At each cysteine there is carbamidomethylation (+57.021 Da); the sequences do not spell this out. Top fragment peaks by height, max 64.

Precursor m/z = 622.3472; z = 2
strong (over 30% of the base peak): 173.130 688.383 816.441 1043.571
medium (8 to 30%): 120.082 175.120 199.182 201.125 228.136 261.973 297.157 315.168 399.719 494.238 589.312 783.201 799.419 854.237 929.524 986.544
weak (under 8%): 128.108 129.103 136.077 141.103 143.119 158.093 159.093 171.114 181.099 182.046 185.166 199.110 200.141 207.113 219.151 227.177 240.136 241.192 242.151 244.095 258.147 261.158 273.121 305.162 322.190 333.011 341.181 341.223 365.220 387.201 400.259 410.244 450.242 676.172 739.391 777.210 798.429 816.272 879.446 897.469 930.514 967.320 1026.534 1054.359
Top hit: SIGGIQVD[Dehydrated]GLFR
Confidence in the match: 85%
Runners-up: another sequence or form [15%]
Modifications: dehydration on D8 | Monoisotopic mass: 1242.6721 Da | Error: +6.2 ppm | Precursor neutral mass: 1242.680 Da | Order not fixed by the main ion series: S1-I2, D8-L10
Matched peaks:
m/z 120.082: imm. F
m/z 143.119: int. IG-CO
m/z 158.093: y1-NH3
m/z 171.114: int. IG
m/z 173.130: a2
m/z 175.120: y1
m/z 200.141: int. QV-CO
m/z 201.125: b2
m/z 228.136: int. QV
m/z 240.136: b3-H2O
m/z 242.151: int. IQ
m/z 258.147: b3
m/z 297.157: b4-H2O
m/z 305.162: y2-NH3
m/z 315.168: b4
m/z 322.190: y2
m/z 341.223: int. IQV
m/z 399.719: y7-H2O++
m/z 410.244: b5-H2O
m/z 589.312: y5
m/z 688.383: y6
m/z 798.429: y7-H2O
m/z 799.419: y7-NH3
m/z 816.441: y7
m/z 929.524: y8
m/z 986.544: y9
m/z 1026.534: y10-NH3
m/z 1043.571: y10

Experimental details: The analysed material came from Arabidopsis thaliana. The sample: strain: Col-0; genotype: wild type; material: seedlings (cotyledons); treatment: lincomycin; time: 6 days after sowing; extract: soluble protein fraction. The digest was prepared with trypsin. Acquisition was done on Q Exactive.